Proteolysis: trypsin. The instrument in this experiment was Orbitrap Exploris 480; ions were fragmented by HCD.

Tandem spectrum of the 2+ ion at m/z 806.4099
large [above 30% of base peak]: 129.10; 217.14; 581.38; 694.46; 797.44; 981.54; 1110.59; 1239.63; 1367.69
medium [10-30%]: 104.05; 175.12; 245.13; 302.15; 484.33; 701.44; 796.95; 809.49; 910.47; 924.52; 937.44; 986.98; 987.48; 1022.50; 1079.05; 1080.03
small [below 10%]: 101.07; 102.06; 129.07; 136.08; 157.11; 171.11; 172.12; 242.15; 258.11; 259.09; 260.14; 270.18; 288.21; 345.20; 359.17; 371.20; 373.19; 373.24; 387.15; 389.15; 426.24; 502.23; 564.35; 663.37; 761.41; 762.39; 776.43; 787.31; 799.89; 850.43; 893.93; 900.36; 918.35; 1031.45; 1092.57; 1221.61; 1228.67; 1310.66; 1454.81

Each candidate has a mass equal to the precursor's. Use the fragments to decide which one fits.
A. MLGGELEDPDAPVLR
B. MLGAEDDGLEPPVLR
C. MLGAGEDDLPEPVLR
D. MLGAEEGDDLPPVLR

Candidate D, MLGAEEGDDLPPVLR.

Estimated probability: 99%
Marked peaks: 175.12: y1 | 288.21: y2 | 484.33: y4 | 581.38: y5 | 694.46: y6 | 809.49: y7 | 924.52: y8 | 981.54: y9 | 1110.59: y10 | 1239.63: y11 | 1310.66: y12 | 1367.69: y13 | 245.13: b2 | 302.15: b3 | 373.19: b4 | 502.23: b5 | 918.35: b9 | 157.11: y1-H2O | 564.35: y5-NH3 | 1092.57: y10-H2O | 1221.61: y11-H2O | 217.14: a2 | 345.20: a4 | 101.07: GA-CO internal | 129.07: GA internal | 171.11: LG internal | 242.15: LGA internal | 258.11: GAE internal | 259.09: EE internal | 371.20: LGAE internal | 387.15: GAEE internal | 102.06: E immonium | 104.05: M immonium